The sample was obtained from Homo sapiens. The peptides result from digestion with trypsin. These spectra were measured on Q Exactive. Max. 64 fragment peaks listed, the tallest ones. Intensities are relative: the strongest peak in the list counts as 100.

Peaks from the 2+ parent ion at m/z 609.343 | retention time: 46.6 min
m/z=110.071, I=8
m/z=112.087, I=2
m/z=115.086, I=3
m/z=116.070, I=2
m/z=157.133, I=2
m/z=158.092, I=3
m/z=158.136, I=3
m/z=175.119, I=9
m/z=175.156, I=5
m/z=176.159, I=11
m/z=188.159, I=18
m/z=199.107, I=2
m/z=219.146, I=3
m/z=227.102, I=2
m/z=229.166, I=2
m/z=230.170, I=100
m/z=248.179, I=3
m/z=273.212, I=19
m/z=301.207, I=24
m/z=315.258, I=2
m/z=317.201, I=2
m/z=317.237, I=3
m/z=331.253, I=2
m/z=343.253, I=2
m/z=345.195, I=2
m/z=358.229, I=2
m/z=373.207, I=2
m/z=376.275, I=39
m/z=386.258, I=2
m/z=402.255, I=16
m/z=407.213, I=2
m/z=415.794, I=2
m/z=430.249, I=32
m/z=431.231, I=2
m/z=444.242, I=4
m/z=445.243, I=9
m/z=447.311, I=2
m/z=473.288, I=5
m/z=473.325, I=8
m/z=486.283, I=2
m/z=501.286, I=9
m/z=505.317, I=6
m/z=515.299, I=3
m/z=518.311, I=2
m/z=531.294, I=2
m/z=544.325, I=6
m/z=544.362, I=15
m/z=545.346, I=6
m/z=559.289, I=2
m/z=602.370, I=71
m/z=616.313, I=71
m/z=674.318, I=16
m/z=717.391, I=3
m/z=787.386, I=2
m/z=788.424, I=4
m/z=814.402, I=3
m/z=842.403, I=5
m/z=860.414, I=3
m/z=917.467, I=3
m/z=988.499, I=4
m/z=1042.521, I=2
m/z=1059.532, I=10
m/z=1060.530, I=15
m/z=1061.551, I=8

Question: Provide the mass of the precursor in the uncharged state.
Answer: 1216.671 Da, obtained as 2 × (m/z − 1.00728).

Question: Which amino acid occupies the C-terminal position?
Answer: Lysine (K)

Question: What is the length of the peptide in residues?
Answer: 7 residues long.

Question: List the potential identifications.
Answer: {"(+229.16)-AEADPEK(+229.16)": 0.99}

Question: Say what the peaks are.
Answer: y1 (376.275); y2 (505.317); y3 (602.370); y4 (717.391); b1 (301.207); b2 (430.249); b3 (501.286); b4 (616.313); b6 (842.403); a1 (273.212); a2 (402.255); a3 (473.288); int. PE-CO (199.107); int. PE (227.102); intact tag (230.170)

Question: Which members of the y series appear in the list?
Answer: y1, y2, y3 and y4.

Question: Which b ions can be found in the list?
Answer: b1, b2, b3, b4 and b6.